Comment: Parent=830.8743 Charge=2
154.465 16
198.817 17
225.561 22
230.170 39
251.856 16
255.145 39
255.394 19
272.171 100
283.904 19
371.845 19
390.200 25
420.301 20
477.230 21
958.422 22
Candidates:
  [+229.1629]-C[+57.0215]SPEGC[+57.0215]WGPEPR [highly likely]
Mods: a TMT 6/10/11-plex tag on the N-terminus, carbamidomethylation on C1 and carbamidomethylation on C6 | Elemental formula: C67[13C]4H106N19[15N]O22S2 | Precursor error: +0.2 ppm | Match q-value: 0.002 | Precursor neutral mass: 1659.734 Da | Specificity: one end was not made by the enzyme | Order not shown by the fragments: P3-E4, G5-E10, P11-R12
Annotation: 230.170 = whole tag | 255.145 = y2-NH3+ | 272.171 = y2+ | 390.200 = b1+ | 477.230 = b2+ | 958.422 = y8+

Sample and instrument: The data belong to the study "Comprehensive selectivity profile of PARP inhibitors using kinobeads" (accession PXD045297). organism=Homo sapiens. Sample details: material: lysate mix of HEK293, K-562, HepG2 cells and placenta; method: kinobeads pull-down, TMT labelled. Proteins were subjected to digestion with trypsin.